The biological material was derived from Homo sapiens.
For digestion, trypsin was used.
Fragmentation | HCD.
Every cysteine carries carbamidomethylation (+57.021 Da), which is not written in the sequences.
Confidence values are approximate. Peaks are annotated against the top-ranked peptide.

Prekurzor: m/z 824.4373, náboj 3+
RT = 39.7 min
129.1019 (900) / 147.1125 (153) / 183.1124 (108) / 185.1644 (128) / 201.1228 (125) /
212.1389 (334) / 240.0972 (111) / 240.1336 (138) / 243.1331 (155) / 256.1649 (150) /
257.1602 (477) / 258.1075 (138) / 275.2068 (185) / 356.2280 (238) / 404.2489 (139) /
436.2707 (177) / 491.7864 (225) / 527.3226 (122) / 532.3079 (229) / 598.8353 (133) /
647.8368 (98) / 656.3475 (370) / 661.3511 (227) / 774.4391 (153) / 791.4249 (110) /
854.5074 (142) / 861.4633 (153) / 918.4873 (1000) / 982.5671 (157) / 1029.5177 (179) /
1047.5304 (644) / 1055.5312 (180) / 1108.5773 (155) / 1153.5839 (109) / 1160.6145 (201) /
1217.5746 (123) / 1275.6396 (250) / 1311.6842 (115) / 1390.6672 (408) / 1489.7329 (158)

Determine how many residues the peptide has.
21 residues in total.

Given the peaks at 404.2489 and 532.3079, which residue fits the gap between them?
The match is glutamine (Q): gap 128.0590, residue mass 128.0586.

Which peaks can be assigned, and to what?
129.10: y1-H2O | 147.11: y1 | 183.11: SL-H2O internal | 201.12: SL internal | 240.10: EQ-H2O internal | 243.13: LE internal | 258.11: EQ internal | 275.21: y2 | 356.23: b3 | 404.25: y3 | 491.79: b8++ | 532.31: y4 | 598.84: b10++ | 647.84: b11-NH3++ | 656.35: b11++ | 661.35: y5 | 774.44: y6 | 854.51: b7 | 861.46: y7 | 918.49: y8 | 982.57: b8 | 1029.52: y9-H2O | 1047.53: y9 | 1160.61: y10 | 1275.64: y11 | 1311.68: b11 | 1390.67: y12 | 1489.73: y13

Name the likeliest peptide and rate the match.
- [+43.0058]-AKIKLEQQVDDLEGSLEQEKK (secure)

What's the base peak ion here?
m/z 918.4873 is y8: the last 8 residues (GSLEQEKK), charge 1+.

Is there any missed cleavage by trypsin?
Missed cleavages: 3; C-terminal to K2, K4 and K20.